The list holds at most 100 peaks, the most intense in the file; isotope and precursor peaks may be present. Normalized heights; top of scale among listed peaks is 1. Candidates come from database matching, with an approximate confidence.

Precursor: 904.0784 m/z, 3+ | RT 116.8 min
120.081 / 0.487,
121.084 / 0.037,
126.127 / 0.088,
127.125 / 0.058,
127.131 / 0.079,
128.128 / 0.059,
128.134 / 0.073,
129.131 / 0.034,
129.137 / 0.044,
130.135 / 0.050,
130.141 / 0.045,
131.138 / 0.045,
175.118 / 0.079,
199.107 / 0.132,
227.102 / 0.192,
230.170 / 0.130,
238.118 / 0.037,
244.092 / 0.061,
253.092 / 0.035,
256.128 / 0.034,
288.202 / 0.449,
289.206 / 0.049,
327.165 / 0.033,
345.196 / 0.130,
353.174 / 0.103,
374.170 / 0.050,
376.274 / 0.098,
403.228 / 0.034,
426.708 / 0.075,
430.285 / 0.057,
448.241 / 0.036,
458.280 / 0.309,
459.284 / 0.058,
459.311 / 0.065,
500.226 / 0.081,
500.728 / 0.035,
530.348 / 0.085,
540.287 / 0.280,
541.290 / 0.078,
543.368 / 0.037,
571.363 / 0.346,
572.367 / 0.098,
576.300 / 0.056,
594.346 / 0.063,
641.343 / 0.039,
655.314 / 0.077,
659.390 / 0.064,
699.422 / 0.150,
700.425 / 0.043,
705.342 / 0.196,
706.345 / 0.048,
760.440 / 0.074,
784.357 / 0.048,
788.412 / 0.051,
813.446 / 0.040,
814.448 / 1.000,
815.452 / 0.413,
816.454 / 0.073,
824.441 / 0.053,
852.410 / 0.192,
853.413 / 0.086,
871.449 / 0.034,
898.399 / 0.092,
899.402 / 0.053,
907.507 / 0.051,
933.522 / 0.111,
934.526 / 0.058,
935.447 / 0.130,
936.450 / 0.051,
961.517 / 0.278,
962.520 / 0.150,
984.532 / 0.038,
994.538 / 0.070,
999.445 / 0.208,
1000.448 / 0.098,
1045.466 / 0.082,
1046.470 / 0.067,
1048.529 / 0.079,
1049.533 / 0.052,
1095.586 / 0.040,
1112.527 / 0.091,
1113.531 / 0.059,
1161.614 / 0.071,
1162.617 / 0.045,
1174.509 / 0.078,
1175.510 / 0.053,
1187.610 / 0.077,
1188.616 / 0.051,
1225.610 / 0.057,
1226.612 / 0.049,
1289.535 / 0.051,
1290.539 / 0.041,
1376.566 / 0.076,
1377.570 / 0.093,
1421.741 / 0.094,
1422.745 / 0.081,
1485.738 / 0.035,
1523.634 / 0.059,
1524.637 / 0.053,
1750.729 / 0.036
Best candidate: [TMT6plex]-DLLQDFPEFSDEFNEDHDLR
Probability: 90%
Formula: C117[13C]4H173N28[15N]O42; Precursor error: -9.7 ppm; Explained intensity: 69%; Protein: Protein disabled (Dab, P98081); Location: 1184-1203
Interpreted peaks:
175.118: y1
288.202: y2
403.228: y3
540.287: y4
655.314: y5
784.357: y6
898.399: y7
1045.466: y8
1174.509: y9
1289.535: y10
1376.566: y11
1523.634: y12
345.196: b1
458.280: b2
571.363: b3
699.422: b4
814.448: b5
961.517: b6
1187.610: b8
430.285: a2
543.368: a3
933.522: a6
199.107: int. PE-CO
227.102: int. PE
244.092: int. QD
253.092: int. DH
374.170: int. FPE
120.081: immonium F
230.170: cleaved tag
126.127: reporter ion
127.125: reporter ion
127.131: reporter ion
128.128: reporter ion
128.134: reporter ion
129.131: reporter ion
129.137: reporter ion
130.135: reporter ion
130.141: reporter ion
131.138: reporter ion
121.084: immonium F isotope
289.206: y2 isotope
459.284: b2 isotope
541.290: y4 isotope
572.367: b3 isotope
700.425: b4 isotope
815.452: b5 isotope
816.454: b5 2nd isotope
899.402: y7 isotope
934.526: a6 isotope
962.520: b6 isotope
1046.470: y8 isotope
1175.510: y9 isotope
1188.616: b8 isotope
1290.539: y10 isotope
1377.570: y11 isotope
1524.637: y12 isotope

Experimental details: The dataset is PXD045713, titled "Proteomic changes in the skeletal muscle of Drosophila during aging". Sample species: Drosophila melanogaster. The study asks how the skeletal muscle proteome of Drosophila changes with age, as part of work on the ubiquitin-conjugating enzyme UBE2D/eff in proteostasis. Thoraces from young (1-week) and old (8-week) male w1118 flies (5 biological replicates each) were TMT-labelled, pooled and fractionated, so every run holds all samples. Experimental condition: run type: fraction series; strain: w1118; material: thorax (skeletal muscle), male; mixed conditions: age 1 week and 8 weeks; fraction: 4. Proteolytic enzyme: trypsin. MS2 spectra: HCD, acquired on Orbitrap Fusion.